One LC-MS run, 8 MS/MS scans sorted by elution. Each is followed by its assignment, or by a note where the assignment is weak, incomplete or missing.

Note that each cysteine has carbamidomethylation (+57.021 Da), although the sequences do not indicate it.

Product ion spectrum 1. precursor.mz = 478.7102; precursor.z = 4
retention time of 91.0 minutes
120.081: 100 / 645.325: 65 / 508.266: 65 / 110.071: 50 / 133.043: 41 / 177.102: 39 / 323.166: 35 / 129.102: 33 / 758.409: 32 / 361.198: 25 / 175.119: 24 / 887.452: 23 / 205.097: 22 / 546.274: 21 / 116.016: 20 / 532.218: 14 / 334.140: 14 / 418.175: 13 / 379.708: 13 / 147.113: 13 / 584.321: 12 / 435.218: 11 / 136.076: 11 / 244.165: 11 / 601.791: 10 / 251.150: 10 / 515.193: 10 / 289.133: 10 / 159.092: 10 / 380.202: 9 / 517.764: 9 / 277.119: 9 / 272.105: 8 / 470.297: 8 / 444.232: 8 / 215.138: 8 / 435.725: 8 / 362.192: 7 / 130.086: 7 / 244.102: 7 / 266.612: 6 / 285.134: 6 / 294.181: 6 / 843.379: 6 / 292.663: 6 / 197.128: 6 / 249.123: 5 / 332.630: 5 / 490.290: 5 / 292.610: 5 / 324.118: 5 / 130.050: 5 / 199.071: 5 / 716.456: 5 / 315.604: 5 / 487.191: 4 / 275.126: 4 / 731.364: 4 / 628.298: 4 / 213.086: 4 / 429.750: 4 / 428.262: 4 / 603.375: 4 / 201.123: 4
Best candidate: CKENCEGFELHFWR
P(correct): 0.99
Mods: only the fixed ones | Order not fixed by the main ion series: C1-K2, C5-E6
Ion assignments:
120.081: 100 "imm(F)" / 645.325: 65 "y(4)+" / 508.266: 65 "y(3)+" / 110.071: 50 "imm(H)" / 133.043: 41 "a(1)+" / 177.102: 39 "int. GF-CO" / 323.166: 35 "y(4)++" / 129.102: 33 "?" / 758.409: 32 "y(5)+" / 361.198: 25 "y(2)+" / 175.119: 24 "y(1)+" / 887.452: 23 "y(6)+" / 205.097: 22 "int. GF" / 546.274: 21 "y(8)++" / 116.016: 20 "?" / 532.218: 14 "b(4)+" / 334.140: 14 "int. EGF" / 418.175: 13 "b(3)+" / 379.708: 13 "y(5)++" / 147.113: 13 "?" / 584.321: 12 "?" / 435.218: 11 "?" / 136.076: 11 "?" / 244.165: 11 "?" / 601.791: 10 "y(9)-H2O++" / 251.150: 10 "int. LH" / 515.193: 10 "b(4)-NH3+" / 289.133: 10 "b(2)+" / 159.092: 10 "imm(W)" / 380.202: 9 "?" / 517.764: 9 "y(7)++" / 277.119: 9 "int. FE" / 272.105: 8 "b(2)-NH3+" / 470.297: 8 "?" / 444.232: 8 "y(6)++" / 215.138: 8 "?" / 435.725: 8 "?" / 362.192: 7 "?" / 130.086: 7 "?" / 244.102: 7 "?" / 266.612: 6 "b(4)++" / 285.134: 6 "int. HF" / 294.181: 6 "?" / 843.379: 6 "?" / 292.663: 6 "?" / 197.128: 6 "?" / 249.123: 5 "int. FE-CO" / 332.630: 5 "?" / 490.290: 5 "?" / 292.610: 5 "?" / 324.118: 5 "?" / 130.050: 5 "?" / 199.071: 5 "?" / 716.456: 5 "?" / 315.604: 5 "?" / 487.191: 4 "?" / 275.126: 4 "?" / 731.364: 4 "?" / 628.298: 4 "y(4)-NH3+" / 213.086: 4 "?" / 429.750: 4 "?" / 428.262: 4 "?" / 603.375: 4 "?" / 201.123: 4 "?"

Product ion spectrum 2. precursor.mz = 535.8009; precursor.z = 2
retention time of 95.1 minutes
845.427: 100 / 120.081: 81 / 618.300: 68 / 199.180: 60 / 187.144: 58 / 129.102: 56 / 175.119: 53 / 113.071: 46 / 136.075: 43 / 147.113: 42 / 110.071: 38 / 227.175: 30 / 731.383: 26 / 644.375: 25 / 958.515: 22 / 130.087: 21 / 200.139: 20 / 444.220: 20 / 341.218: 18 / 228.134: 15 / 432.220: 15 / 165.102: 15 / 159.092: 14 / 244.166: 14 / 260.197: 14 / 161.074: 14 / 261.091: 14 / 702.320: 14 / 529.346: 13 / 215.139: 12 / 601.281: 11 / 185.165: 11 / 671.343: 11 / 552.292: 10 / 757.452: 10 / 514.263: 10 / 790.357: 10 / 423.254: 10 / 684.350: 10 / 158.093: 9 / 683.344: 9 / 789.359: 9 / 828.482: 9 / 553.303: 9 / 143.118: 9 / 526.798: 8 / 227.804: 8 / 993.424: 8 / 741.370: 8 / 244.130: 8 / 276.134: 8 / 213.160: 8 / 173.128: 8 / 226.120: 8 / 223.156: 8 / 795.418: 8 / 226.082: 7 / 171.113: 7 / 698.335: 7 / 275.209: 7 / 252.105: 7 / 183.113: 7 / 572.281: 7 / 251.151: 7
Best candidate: QNALDQLLR
P(correct): 0.90
Mods: none | Order not fixed by the main ion series: Q1-N2, Q6-L8
Ion assignments:
845.427: 100 "?" / 120.081: 81 "?" / 618.300: 68 "?" / 199.180: 60 "?" / 187.144: 58 "?" / 129.102: 56 "?" / 175.119: 53 "y(1)+" / 113.071: 46 "?" / 136.075: 43 "?" / 147.113: 42 "?" / 110.071: 38 "?" / 227.175: 30 "?" / 731.383: 26 "?" / 644.375: 25 "y(5)+" / 958.515: 22 "?" / 130.087: 21 "?" / 200.139: 20 "?" / 444.220: 20 "?" / 341.218: 18 "?" / 228.134: 15 "?" / 432.220: 15 "?" / 165.102: 15 "?" / 159.092: 14 "?" / 244.166: 14 "?" / 260.197: 14 "?" / 161.074: 14 "?" / 261.091: 14 "?" / 702.320: 14 "?" / 529.346: 13 "y(4)+" / 215.139: 12 "?" / 601.281: 11 "?" / 185.165: 11 "?" / 671.343: 11 "?" / 552.292: 10 "?" / 757.452: 10 "y(6)+" / 514.263: 10 "?" / 790.357: 10 "?" / 423.254: 10 "?" / 684.350: 10 "?" / 158.093: 9 "y(1)-NH3+" / 683.344: 9 "?" / 789.359: 9 "?" / 828.482: 9 "y(7)+" / 553.303: 9 "?" / 143.118: 9 "?" / 526.798: 8 "precursor-H2O++" / 227.804: 8 "?" / 993.424: 8 "?" / 741.370: 8 "?" / 244.130: 8 "?" / 276.134: 8 "?" / 213.160: 8 "?" / 173.128: 8 "?" / 226.120: 8 "?" / 223.156: 8 "?" / 795.418: 8 "?" / 226.082: 7 "b(2)-NH3+" / 171.113: 7 "?" / 698.335: 7 "?" / 275.209: 7 "?" / 252.105: 7 "?" / 183.113: 7 "?" / 572.281: 7 "?" / 251.151: 7 "?"
Probable co-eluting peptide: LLNIWQER (2+), giving b(2)+ 227.175, b(3)+ 341.218, y(3)+ 432.220, y(4)+ 618.300, y(5)+ 731.383, y(6)+ 845.427, y(7)+ 958.515

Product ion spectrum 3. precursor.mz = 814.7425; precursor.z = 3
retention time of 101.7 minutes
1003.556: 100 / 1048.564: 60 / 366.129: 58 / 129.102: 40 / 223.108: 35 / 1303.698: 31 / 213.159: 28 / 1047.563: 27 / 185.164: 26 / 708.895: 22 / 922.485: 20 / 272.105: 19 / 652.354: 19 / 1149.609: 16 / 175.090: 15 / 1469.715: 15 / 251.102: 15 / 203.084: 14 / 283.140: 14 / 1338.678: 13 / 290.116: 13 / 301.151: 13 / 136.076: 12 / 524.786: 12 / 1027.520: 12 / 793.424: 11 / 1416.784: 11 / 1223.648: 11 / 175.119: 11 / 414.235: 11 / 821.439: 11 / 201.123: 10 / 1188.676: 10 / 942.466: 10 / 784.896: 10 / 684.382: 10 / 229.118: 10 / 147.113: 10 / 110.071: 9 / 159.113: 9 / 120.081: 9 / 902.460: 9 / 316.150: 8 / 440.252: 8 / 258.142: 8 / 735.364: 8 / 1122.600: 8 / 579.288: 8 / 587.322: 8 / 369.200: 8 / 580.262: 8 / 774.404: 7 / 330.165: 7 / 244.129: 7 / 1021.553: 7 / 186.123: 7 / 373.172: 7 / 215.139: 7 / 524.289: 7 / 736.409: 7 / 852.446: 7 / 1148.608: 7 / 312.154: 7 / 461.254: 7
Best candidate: MASVGLSDIVMDTTVTHTTIHGR
P(correct): 0.99
Mods: none | Order not fixed by the main ion series: M1-A2, G5-L6, S7-I9, T18-I20, H21-G22
Ion assignments:
1003.556: 100 "?" / 1048.564: 60 "?" / 366.129: 58 "?" / 129.102: 40 "?" / 223.108: 35 "?" / 1303.698: 31 "?" / 213.159: 28 "?" / 1047.563: 27 "?" / 185.164: 26 "?" / 708.895: 22 "?" / 922.485: 20 "y(8)+" / 272.105: 19 "b(3)-H2O+" / 652.354: 19 "?" / 1149.609: 16 "?" / 175.090: 15 "a(2)+" / 1469.715: 15 "y(13)+" / 251.102: 15 "?" / 203.084: 14 "b(2)+" / 283.140: 14 "?" / 1338.678: 13 "y(12)+" / 290.116: 13 "b(3)+" / 301.151: 13 "?" / 136.076: 12 "?" / 524.786: 12 "?" / 1027.520: 12 "y(19)++" / 793.424: 11 "?" / 1416.784: 11 "?" / 1223.648: 11 "y(11)+" / 175.119: 11 "y(1)+" / 414.235: 11 "?" / 821.439: 11 "y(7)+" / 201.123: 10 "?" / 1188.676: 10 "?" / 942.466: 10 "y(17)++" / 784.896: 10 "y(14)++" / 684.382: 10 "y(6)+" / 229.118: 10 "?" / 147.113: 10 "?" / 110.071: 9 "imm(H)" / 159.113: 9 "?" / 120.081: 9 "?" / 902.460: 9 "?" / 316.150: 8 "int. LSD" / 440.252: 8 "?" / 258.142: 8 "?" / 735.364: 8 "y(13)++" / 1122.600: 8 "y(10)+" / 579.288: 8 "?" / 587.322: 8 "?" / 369.200: 8 "y(3)+" / 580.262: 8 "?" / 774.404: 7 "?" / 330.165: 7 "?" / 244.129: 7 "int. SVG" / 1021.553: 7 "y(9)+" / 186.123: 7 "?" / 373.172: 7 "int. GLSD" / 215.139: 7 "?" / 524.289: 7 "?" / 736.409: 7 "?" / 852.446: 7 "?" / 1148.608: 7 "?" / 312.154: 7 "?" / 461.254: 7 "?"
Probable co-eluting peptide: SYDLTPVDKFWQK (2+), giving y(1)+ 147.113, b(2)+ 251.102, b(3)+ 366.129, y(3)+ 461.254, b(5)+ 580.262, y(5)+ 736.409, y(8)+ 1047.563, y(9)+ 1148.608

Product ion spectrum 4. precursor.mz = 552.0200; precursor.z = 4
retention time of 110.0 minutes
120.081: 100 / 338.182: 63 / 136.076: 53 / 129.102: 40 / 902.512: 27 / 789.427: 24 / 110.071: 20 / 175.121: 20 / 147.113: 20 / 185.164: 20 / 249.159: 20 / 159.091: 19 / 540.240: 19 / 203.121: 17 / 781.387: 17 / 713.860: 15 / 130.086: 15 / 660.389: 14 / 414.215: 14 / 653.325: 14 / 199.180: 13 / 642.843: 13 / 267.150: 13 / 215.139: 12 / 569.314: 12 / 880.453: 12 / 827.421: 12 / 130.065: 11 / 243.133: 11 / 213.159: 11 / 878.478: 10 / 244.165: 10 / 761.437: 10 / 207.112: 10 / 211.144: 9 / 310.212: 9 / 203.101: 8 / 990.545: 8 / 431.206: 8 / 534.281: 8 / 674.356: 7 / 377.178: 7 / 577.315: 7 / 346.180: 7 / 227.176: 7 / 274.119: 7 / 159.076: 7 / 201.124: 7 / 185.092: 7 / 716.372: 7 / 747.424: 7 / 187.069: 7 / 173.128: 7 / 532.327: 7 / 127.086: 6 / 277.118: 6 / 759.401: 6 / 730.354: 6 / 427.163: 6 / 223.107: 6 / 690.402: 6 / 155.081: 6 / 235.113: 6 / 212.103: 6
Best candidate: MVDGWNAFFFDKTEELKK
P(correct): 0.90
Mods: none | Order not fixed by the main ion series: M1-A7, D11-K12, T13-K17
Ion assignments:
120.081: 100 "imm(F)" / 338.182: 63 "?" / 136.076: 53 "?" / 129.102: 40 "y(1)-H2O+" / 902.512: 27 "?" / 789.427: 24 "?" / 110.071: 20 "?" / 175.121: 20 "?" / 147.113: 20 "y(1)+" / 185.164: 20 "?" / 249.159: 20 "?" / 159.091: 19 "imm(W)" / 540.240: 19 "?" / 203.121: 17 "a(2)+" / 781.387: 17 "?" / 713.860: 15 "?" / 130.086: 15 "y(1)-NH3+" / 660.389: 14 "?" / 414.215: 14 "?" / 653.325: 14 "?" / 199.180: 13 "?" / 642.843: 13 "y(10)++" / 267.150: 13 "?" / 215.139: 12 "?" / 569.314: 12 "y(9)++" / 880.453: 12 "?" / 827.421: 12 "?" / 130.065: 11 "?" / 243.133: 11 "?" / 213.159: 11 "?" / 878.478: 10 "?" / 244.165: 10 "?" / 761.437: 10 "?" / 207.112: 10 "?" / 211.144: 9 "?" / 310.212: 9 "?" / 203.101: 8 "?" / 990.545: 8 "y(8)+" / 431.206: 8 "?" / 534.281: 8 "?" / 674.356: 7 "?" / 377.178: 7 "?" / 577.315: 7 "?" / 346.180: 7 "?" / 227.176: 7 "?" / 274.119: 7 "?" / 159.076: 7 "?" / 201.124: 7 "?" / 185.092: 7 "?" / 716.372: 7 "y(11)++" / 747.424: 7 "y(6)+" / 187.069: 7 "?" / 173.128: 7 "?" / 532.327: 7 "?" / 127.086: 6 "?" / 277.118: 6 "?" / 759.401: 6 "?" / 730.354: 6 "?" / 427.163: 6 "?" / 223.107: 6 "?" / 690.402: 6 "?" / 155.081: 6 "?" / 235.113: 6 "?" / 212.103: 6 "?"
Probable co-eluting peptide: TTLEQLLMR (2+), giving b(2)+ 203.101, y(4)+ 532.327, y(5)+ 660.389, y(6)+ 789.427, y(7)+ 902.512

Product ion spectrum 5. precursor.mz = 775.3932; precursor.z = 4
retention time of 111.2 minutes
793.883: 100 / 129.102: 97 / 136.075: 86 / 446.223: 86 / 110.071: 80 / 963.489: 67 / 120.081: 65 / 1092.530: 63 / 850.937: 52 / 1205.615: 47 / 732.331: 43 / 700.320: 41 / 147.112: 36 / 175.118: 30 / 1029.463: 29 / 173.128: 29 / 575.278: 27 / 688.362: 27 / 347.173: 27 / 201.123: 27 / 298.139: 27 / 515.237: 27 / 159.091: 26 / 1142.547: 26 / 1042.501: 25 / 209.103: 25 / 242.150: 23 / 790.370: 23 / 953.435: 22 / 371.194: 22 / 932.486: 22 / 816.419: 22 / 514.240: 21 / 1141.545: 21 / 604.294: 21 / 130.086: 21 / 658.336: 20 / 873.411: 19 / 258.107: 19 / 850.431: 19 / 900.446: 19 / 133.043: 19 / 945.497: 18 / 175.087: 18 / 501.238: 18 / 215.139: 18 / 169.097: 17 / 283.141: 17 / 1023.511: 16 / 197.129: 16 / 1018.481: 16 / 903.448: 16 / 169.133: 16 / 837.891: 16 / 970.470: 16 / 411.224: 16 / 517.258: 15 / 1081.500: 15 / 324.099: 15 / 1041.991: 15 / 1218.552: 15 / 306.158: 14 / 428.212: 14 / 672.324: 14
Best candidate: HAAYAWPFYKPVDASALGLHDYHDIIK
P(correct): 0.60
Ion assignments:
793.883: 100 "?" / 129.102: 97 "y(1)-H2O+" / 136.075: 86 "imm(Y)" / 446.223: 86 "?" / 110.071: 80 "imm(H)" / 963.489: 67 "?" / 120.081: 65 "imm(F)" / 1092.530: 63 "?" / 850.937: 52 "?" / 1205.615: 47 "?" / 732.331: 43 "?" / 700.320: 41 "b(6)+" / 147.112: 36 "y(1)+" / 175.118: 30 "?" / 1029.463: 29 "?" / 173.128: 29 "?" / 575.278: 27 "?" / 688.362: 27 "?" / 347.173: 27 "?" / 201.123: 27 "?" / 298.139: 27 "?" / 515.237: 27 "?" / 159.091: 26 "imm(W)" / 1142.547: 26 "?" / 1042.501: 25 "?" / 209.103: 25 "b(2)+" / 242.150: 23 "int. ALG" / 790.370: 23 "?" / 953.435: 22 "?" / 371.194: 22 "?" / 932.486: 22 "y(17)++" / 816.419: 22 "?" / 514.240: 21 "b(5)+" / 1141.545: 21 "?" / 604.294: 21 "?" / 130.086: 21 "y(1)-NH3+" / 658.336: 20 "?" / 873.411: 19 "?" / 258.107: 19 "?" / 850.431: 19 "?" / 900.446: 19 "?" / 133.043: 19 "?" / 945.497: 18 "?" / 175.087: 18 "?" / 501.238: 18 "?" / 215.139: 18 "?" / 169.097: 17 "?" / 283.141: 17 "?" / 1023.511: 16 "?" / 197.129: 16 "?" / 1018.481: 16 "?" / 903.448: 16 "y(7)+" / 169.133: 16 "?" / 837.891: 16 "?" / 970.470: 16 "?" / 411.224: 16 "?" / 517.258: 15 "?" / 1081.500: 15 "?" / 324.099: 15 "?" / 1041.991: 15 "?" / 1218.552: 15 "?" / 306.158: 14 "?" / 428.212: 14 "?" / 672.324: 14 "a(6)+"

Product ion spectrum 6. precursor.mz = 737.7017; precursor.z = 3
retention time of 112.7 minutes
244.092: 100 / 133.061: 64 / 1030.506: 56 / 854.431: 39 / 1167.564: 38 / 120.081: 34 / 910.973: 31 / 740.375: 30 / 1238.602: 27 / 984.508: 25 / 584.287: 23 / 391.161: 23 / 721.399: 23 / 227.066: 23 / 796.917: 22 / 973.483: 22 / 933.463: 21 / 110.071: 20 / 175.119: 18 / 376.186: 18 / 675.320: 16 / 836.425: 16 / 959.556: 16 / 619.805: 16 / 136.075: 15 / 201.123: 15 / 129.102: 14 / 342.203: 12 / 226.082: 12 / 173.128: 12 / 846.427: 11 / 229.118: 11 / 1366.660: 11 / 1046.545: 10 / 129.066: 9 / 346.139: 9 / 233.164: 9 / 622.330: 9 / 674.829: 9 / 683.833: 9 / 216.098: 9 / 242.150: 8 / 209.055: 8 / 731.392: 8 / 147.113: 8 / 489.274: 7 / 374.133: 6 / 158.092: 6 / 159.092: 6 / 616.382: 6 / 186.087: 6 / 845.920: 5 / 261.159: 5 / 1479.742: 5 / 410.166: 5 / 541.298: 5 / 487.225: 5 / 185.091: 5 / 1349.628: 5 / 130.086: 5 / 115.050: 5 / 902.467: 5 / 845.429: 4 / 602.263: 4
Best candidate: DQFLDILQAHGHDVNSFVR
P(correct): 0.99
Mods: none | Order not fixed by the main ion series: D1-Q2, Q8-A9, N15-V18
Ion assignments:
244.092: 100 "b(2)+" / 133.061: 64 "?" / 1030.506: 56 "y(9)+" / 854.431: 39 "y(15)++" / 1167.564: 38 "y(10)+" / 120.081: 34 "imm(F)" / 910.973: 31 "y(16)++" / 740.375: 30 "y(13)++" / 1238.602: 27 "?" / 984.508: 25 "y(17)++" / 584.287: 23 "y(10)++" / 391.161: 23 "b(3)+" / 721.399: 23 "y(6)+" / 227.066: 23 "b(2)-NH3+" / 796.917: 22 "y(14)++" / 973.483: 22 "?" / 933.463: 21 "?" / 110.071: 20 "imm(H)" / 175.119: 18 "y(1)+" / 376.186: 18 "int. FLD" / 675.320: 16 "y(12)-NH3++" / 836.425: 16 "y(7)+" / 959.556: 16 "?" / 619.805: 16 "b(11)++" / 136.075: 15 "?" / 201.123: 15 "int. LD-CO" / 129.102: 14 "?" / 342.203: 12 "int. LDI" / 226.082: 12 "b(2)-H2O+" / 173.128: 12 "?" / 846.427: 11 "?" / 229.118: 11 "int. LD" / 1366.660: 11 "y(12)+" / 1046.545: 10 "?" / 129.066: 9 "?" / 346.139: 9 "?" / 233.164: 9 "int. FL-CO" / 622.330: 9 "y(5)+" / 674.829: 9 "y(12)-H2O++" / 683.833: 9 "y(12)++" / 216.098: 9 "a(2)+" / 242.150: 8 "int. LQ" / 209.055: 8 "?" / 731.392: 8 "?" / 147.113: 8 "?" / 489.274: 7 "int. FLDI" / 374.133: 6 "b(3)-NH3+" / 158.092: 6 "y(1)-NH3+" / 159.092: 6 "?" / 616.382: 6 "?" / 186.087: 6 "?" / 845.920: 5 "y(15)-NH3++" / 261.159: 5 "int. FL" / 1479.742: 5 "y(13)+" / 410.166: 5 "?" / 541.298: 5 "?" / 487.225: 5 "?" / 185.091: 5 "?" / 1349.628: 5 "y(12)-NH3+" / 130.086: 5 "?" / 115.050: 5 "?" / 902.467: 5 "y(16)-NH3++" / 845.429: 4 "?" / 602.263: 4 "?"

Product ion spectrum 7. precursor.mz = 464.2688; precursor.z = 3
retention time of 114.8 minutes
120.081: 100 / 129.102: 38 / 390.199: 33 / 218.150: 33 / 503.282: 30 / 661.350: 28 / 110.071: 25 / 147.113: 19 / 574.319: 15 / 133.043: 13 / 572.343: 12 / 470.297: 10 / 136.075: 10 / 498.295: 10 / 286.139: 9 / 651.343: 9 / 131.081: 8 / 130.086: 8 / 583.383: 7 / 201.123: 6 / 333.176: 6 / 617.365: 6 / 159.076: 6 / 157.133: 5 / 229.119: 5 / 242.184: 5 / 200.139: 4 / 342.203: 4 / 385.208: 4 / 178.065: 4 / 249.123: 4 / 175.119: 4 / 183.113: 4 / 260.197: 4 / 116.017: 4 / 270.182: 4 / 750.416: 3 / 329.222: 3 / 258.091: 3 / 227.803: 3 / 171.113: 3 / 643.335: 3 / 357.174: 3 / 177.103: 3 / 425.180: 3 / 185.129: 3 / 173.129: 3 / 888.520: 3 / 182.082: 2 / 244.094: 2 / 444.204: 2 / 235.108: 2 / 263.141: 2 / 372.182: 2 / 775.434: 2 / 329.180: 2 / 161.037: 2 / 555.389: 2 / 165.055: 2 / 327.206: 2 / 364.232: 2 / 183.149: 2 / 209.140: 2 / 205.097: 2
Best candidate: IKLDLFSALGDAK
P(correct): 0.99
Mods: none | Order not fixed by the main ion series: I1-K2, L3-D4
Ion assignments:
120.081: 100 "imm(F)" / 129.102: 38 "y(1)-H2O+" / 390.199: 33 "y(4)+" / 218.150: 33 "y(2)+" / 503.282: 30 "y(5)+" / 661.350: 28 "y(7)+" / 110.071: 25 "?" / 147.113: 19 "y(1)+" / 574.319: 15 "y(6)+" / 133.043: 13 "?" / 572.343: 12 "?" / 470.297: 10 "b(4)+" / 136.075: 10 "?" / 498.295: 10 "?" / 286.139: 9 "int. LGD" / 651.343: 9 "?" / 131.081: 8 "int. SA-CO" / 130.086: 8 "y(1)-NH3+" / 583.383: 7 "b(5)+" / 201.123: 6 "y(2)-NH3+" / 333.176: 6 "y(3)+" / 617.365: 6 "?" / 159.076: 6 "int. SA" / 157.133: 5 "int. AL-CO" / 229.119: 5 "int. LD" / 242.184: 5 "b(2)+" / 200.139: 4 "y(2)-H2O+" / 342.203: 4 "int. LDL" / 385.208: 4 "?" / 178.065: 4 "?" / 249.123: 4 "?" / 175.119: 4 "?" / 183.113: 4 "?" / 260.197: 4 "?" / 116.017: 4 "?" / 270.182: 4 "?" / 750.416: 3 "?" / 329.222: 3 "?" / 258.091: 3 "?" / 227.803: 3 "?" / 171.113: 3 "int. LG" / 643.335: 3 "y(7)-H2O+" / 357.174: 3 "int. ALGD" / 177.103: 3 "?" / 425.180: 3 "?" / 185.129: 3 "int. AL" / 173.129: 3 "?" / 888.520: 3 "b(8)+" / 182.082: 2 "?" / 244.094: 2 "int. GDA" / 444.204: 2 "?" / 235.108: 2 "int. FS" / 263.141: 2 "?" / 372.182: 2 "?" / 775.434: 2 "?" / 329.180: 2 "int. SALG" / 161.037: 2 "?" / 555.389: 2 "a(5)+" / 165.055: 2 "?" / 327.206: 2 "?" / 364.232: 2 "?" / 183.149: 2 "?" / 209.140: 2 "?" / 205.097: 2 "?"

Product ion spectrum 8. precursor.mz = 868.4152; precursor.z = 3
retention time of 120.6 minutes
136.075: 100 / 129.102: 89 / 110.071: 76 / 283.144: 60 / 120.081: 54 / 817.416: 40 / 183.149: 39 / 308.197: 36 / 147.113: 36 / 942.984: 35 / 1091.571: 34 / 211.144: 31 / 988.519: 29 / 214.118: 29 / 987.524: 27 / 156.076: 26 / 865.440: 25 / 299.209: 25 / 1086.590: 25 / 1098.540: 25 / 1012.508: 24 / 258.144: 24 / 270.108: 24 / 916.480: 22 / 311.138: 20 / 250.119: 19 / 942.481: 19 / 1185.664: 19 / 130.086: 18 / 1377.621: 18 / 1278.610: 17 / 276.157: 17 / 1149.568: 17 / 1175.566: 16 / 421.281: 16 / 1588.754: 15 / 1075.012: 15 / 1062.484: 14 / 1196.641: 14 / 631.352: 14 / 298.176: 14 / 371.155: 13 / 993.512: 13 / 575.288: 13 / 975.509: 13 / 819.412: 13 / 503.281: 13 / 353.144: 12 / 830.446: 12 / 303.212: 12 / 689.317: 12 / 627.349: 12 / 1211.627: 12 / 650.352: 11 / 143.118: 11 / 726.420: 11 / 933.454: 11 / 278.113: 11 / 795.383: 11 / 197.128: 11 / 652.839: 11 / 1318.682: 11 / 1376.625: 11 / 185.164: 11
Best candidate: YFEEYALVGQDILENKENWDK
P(correct): 0.90
Mods: none | Order not fixed by the main ion series: Y1-F2, E3-V8, G9-I12, E14-D20
Ion assignments:
136.075: 100 "imm(Y)" / 129.102: 89 "y(1)-H2O+" / 110.071: 76 "?" / 283.144: 60 "a(2)+" / 120.081: 54 "imm(F)" / 817.416: 40 "?" / 183.149: 39 "?" / 308.197: 36 "?" / 147.113: 36 "y(1)+" / 942.984: 35 "?" / 1091.571: 34 "?" / 211.144: 31 "?" / 988.519: 29 "?" / 214.118: 29 "?" / 987.524: 27 "?" / 156.076: 26 "?" / 865.440: 25 "?" / 299.209: 25 "?" / 1086.590: 25 "?" / 1098.540: 25 "?" / 1012.508: 24 "?" / 258.144: 24 "?" / 270.108: 24 "?" / 916.480: 22 "?" / 311.138: 20 "b(2)+" / 250.119: 19 "?" / 942.481: 19 "?" / 1185.664: 19 "?" / 130.086: 18 "y(1)-NH3+" / 1377.621: 18 "?" / 1278.610: 17 "?" / 276.157: 17 "?" / 1149.568: 17 "?" / 1175.566: 16 "y(9)+" / 421.281: 16 "?" / 1588.754: 15 "y(13)+" / 1075.012: 15 "?" / 1062.484: 14 "y(8)+" / 1196.641: 14 "?" / 631.352: 14 "?" / 298.176: 14 "?" / 371.155: 13 "?" / 993.512: 13 "?" / 575.288: 13 "?" / 975.509: 13 "?" / 819.412: 13 "?" / 503.281: 13 "?" / 353.144: 12 "?" / 830.446: 12 "?" / 303.212: 12 "?" / 689.317: 12 "?" / 627.349: 12 "?" / 1211.627: 12 "?" / 650.352: 11 "?" / 143.118: 11 "?" / 726.420: 11 "?" / 933.454: 11 "?" / 278.113: 11 "?" / 795.383: 11 "?" / 197.128: 11 "?" / 652.839: 11 "?" / 1318.682: 11 "?" / 1376.625: 11 "?" / 185.164: 11 "?"
Probable co-eluting peptide: LPPLPVTPGMEGAGVVVAVGEGVGDRK (3+), giving b(2)+ 211.144, y(2)+ 303.212, b(3)+ 308.197, b(4)+ 421.281, y(6)+ 631.352, y(8)+ 817.416, y(9)+ 916.480, y(10)+ 987.524, y(11)+ 1086.590, y(12)+ 1185.664

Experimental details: Organism of origin: Mus musculus. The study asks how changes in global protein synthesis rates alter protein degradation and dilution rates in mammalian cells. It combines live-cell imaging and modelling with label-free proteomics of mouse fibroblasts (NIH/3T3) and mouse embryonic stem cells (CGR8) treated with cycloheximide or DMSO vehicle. FASP digestion (TCEP reduction, iodoacetamide alkylation, trypsin/LysC), C18 StageTip desalting; nanoLC on 50 cm C18 column, 150 min gradient, Orbitrap Exploris 480, data-dependent HCD acquisition, label-free quantification. Cleaved with trypsin. Mass spectrometer Orbitrap Exploris 480, fragmentation HCD.